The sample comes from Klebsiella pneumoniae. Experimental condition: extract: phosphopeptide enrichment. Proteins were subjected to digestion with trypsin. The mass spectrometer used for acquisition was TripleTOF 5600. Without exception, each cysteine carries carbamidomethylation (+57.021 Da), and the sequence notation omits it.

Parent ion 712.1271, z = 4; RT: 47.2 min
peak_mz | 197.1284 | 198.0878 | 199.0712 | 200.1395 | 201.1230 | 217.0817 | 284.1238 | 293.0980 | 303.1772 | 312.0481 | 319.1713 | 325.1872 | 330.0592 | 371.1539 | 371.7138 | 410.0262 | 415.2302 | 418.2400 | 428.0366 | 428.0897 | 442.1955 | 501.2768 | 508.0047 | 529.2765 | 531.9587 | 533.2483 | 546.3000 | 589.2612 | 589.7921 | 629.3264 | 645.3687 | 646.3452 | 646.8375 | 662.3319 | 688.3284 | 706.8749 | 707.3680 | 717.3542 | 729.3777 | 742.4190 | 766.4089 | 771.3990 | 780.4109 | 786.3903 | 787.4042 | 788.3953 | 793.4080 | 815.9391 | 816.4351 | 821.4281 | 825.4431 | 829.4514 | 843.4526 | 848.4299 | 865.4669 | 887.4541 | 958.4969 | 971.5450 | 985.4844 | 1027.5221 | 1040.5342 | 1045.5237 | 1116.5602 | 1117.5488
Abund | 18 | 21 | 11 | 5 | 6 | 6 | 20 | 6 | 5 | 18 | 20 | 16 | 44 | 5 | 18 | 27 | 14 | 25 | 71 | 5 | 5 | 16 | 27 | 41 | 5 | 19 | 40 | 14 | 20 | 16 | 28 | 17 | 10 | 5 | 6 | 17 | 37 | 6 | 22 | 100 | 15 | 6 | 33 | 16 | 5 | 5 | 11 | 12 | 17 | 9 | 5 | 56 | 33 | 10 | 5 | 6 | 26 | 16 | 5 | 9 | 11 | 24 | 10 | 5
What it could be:
- KGDQSLTLKPGESAFVAASESPVQVSGR 0.90
PTMs: none | Elemental formula: C122H201N35O43 | Monoisotopic mass: 2844.4618 Da | Error: +6.2 ppm | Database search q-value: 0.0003
Ions assigned: PV internal at 197.1284 | ES-H2O internal at 199.0712 | SL internal at 201.1230 | ES internal at 217.0817 | b3-NH3 at 284.1238 | y3 at 319.1713 | PVQ internal at 325.1872 | PGES internal at 371.1539 | y7(2+) at 371.7138 | y8(2+) at 415.2302 | y4 at 418.2400 | PGESA internal at 442.1955 | y5-NH3 at 529.2765 | y5 at 546.3000 | PGESAF internal at 589.2612 | b6 at 629.3264 | y6 at 645.3687 | b14(2+) at 706.8749 | y7 at 742.4190 | b15-H2O(2+) at 771.3990 | b15(2+) at 780.4109 | y16-H2O(2+) at 787.4042 | b16-NH3(2+) at 821.4281 | b8-H2O at 825.4431 | y8 at 829.4514 | b8 at 843.4526 | b17(2+) at 865.4669 | y26(3+) at 887.4541 | y9 at 958.4969 | b9 at 971.5450 | y10-H2O at 1027.5221 | y10 at 1045.5237 | y11 at 1116.5602